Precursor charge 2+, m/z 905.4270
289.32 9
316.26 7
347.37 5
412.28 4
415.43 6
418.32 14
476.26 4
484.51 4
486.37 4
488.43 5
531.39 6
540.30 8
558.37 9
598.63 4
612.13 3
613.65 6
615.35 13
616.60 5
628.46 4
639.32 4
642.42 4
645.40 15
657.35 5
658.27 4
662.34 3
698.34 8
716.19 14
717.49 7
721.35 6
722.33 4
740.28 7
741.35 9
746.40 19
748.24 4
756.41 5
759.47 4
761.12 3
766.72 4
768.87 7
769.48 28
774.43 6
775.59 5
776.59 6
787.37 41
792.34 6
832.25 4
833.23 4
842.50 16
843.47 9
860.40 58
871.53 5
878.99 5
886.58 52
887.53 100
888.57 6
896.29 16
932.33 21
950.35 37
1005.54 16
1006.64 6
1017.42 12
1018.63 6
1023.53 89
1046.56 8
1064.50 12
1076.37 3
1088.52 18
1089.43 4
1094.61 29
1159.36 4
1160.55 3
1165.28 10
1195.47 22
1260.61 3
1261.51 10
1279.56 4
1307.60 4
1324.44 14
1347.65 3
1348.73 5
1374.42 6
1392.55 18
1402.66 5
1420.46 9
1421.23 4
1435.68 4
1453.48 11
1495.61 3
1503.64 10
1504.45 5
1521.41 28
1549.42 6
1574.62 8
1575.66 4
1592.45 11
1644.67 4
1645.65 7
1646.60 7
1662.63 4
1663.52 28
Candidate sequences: {"GADIEETAYNTNLEAAK": "99%"}
Mods: none | Chemical formula: C76H120N20O31 | Theoretical neutral mass: 1808.8428 Da | Mass error: -1.9 ppm | Cleavages seen: 12 of 16 | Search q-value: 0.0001 | Residues whose order the peaks leave open: G1-I4, A16-K17
Fragment matches: {"y(3)": 289.32, "y(4)": 418.32, "b(5)": 486.37, "y(5)": 531.39, "b(6)": 615.35, "y(6)": 645.40, "b(7)-H2O": 698.34, "b(7)": 716.19, "y(7)": 746.40, "b(8)-H2O": 769.48, "b(8)": 787.37, "y(8)-H2O": 842.50, "y(8)-H2O isotope": 843.47, "y(8)": 860.40, "precursor-H2O++": 896.29, "b(9)-H2O": 932.33, "b(9)": 950.35, "y(9)-H2O": 1005.54, "y(9)-H2O isotope": 1006.64, "y(9)": 1023.53, "b(10)-H2O": 1046.56, "b(10)": 1064.50, "y(10)": 1094.61, "b(11)": 1165.28, "y(11)": 1195.47, "b(12)-H2O": 1261.51, "b(12)": 1279.56, "y(12)-NH3": 1307.60, "y(12)": 1324.44, "b(13)": 1392.55, "y(13)-H2O": 1435.68, "y(13)": 1453.48, "b(14)-H2O": 1503.64, "b(14)-H2O isotope": 1504.45, "b(14)": 1521.41, "b(15)-H2O": 1574.62, "b(15)": 1592.45, "b(16)-H2O": 1645.65, "b(16)-NH3": 1646.60}

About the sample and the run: The study's record names Bathymodiolus thermophilus and Bathymodiolus azoricus. Conditions of this sample: material: gill tissue. The protease here was trypsin. Fragments were measured at unit resolution, so match them within 0.5 m/z.